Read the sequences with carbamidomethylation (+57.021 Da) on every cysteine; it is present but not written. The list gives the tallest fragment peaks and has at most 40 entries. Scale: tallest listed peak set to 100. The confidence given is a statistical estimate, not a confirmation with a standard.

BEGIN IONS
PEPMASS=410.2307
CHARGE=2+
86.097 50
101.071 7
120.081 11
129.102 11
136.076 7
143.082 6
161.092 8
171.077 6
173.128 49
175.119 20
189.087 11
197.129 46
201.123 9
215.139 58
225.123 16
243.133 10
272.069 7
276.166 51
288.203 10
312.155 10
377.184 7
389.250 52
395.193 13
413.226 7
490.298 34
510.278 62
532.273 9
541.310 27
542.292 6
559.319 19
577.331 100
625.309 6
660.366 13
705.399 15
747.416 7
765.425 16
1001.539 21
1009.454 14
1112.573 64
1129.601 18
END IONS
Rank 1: ELSTITR (99%)
Modified residues: none; Mass error: -3.6 ppm; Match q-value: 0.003
Fragment annotation:
mz,ion
86.097,imm(L/I)
161.092,int ST-CO
171.077,int ST-H2O
173.128,int LS-CO
175.119,y1+
189.087,int ST
201.123,int LS
215.139,a2+
225.123,b2-H2O+
243.133,b2+
276.166,y2+
312.155,b3-H2O+
389.250,y3+
490.298,y4+
559.319,y5-H2O+
577.331,y5+

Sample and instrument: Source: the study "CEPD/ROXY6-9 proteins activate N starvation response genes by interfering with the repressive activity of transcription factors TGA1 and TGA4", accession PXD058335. Sample from Arabidopsis thaliana. The enzyme used for digestion was trypsin. The spectra were recorded on Q Exactive HF. Multiply charged fragments may be listed at their singly charged m/z, since the data were charge-deconvoluted.